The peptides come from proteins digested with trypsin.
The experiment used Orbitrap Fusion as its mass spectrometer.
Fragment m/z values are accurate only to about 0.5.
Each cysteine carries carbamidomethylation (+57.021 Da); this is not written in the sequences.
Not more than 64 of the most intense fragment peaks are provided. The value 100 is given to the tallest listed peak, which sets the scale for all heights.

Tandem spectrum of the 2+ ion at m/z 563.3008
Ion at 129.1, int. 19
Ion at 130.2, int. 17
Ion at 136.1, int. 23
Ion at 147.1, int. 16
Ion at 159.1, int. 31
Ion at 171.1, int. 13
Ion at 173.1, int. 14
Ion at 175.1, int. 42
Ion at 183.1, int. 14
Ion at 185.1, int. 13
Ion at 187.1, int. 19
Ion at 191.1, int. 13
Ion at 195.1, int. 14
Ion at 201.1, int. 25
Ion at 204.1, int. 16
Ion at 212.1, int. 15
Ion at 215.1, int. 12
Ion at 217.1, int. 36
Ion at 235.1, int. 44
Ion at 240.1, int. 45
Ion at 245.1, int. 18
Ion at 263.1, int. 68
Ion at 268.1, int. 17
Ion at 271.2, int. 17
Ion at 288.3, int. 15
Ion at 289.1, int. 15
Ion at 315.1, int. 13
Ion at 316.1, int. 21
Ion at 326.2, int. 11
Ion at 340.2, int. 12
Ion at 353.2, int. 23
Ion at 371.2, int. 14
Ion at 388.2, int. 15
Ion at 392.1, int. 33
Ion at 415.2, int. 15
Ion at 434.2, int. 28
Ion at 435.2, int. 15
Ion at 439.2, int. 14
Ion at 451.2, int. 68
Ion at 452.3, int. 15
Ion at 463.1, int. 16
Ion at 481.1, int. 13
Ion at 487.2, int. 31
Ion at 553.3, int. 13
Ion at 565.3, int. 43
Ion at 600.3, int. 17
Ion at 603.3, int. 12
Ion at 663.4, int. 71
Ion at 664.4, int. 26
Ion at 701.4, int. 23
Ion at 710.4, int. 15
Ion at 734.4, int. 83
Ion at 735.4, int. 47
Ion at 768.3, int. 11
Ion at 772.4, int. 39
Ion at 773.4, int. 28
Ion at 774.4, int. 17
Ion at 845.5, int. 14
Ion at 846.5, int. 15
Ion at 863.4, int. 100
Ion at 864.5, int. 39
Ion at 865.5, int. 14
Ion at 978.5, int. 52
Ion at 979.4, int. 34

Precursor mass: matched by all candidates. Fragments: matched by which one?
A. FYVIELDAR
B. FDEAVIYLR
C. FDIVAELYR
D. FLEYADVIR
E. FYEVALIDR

Option B: FDEAVIYLR. Matches among the b and y ions: 3 for A, 10 for B, 6 for C, 5 for D and 2 for E.

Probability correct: 99%
Ion assignments: 136.1 (imm Y), 175.1 (y1), 235.1 (a2), 245.1 (b2-H2O), 263.1 (b2), 271.2 (y2-NH3), 288.3 (y2), 392.1 (b3), 451.2 (y3), 452.3 (y3 isotope), 463.1 (b4), 663.4 (y5), 664.4 (y5 isotope), 734.4 (y6), 735.4 (y6 isotope), 845.5 (y7-H2O), 863.4 (y7), 864.5 (y7 isotope), 978.5 (y8), 979.4 (y8 isotope)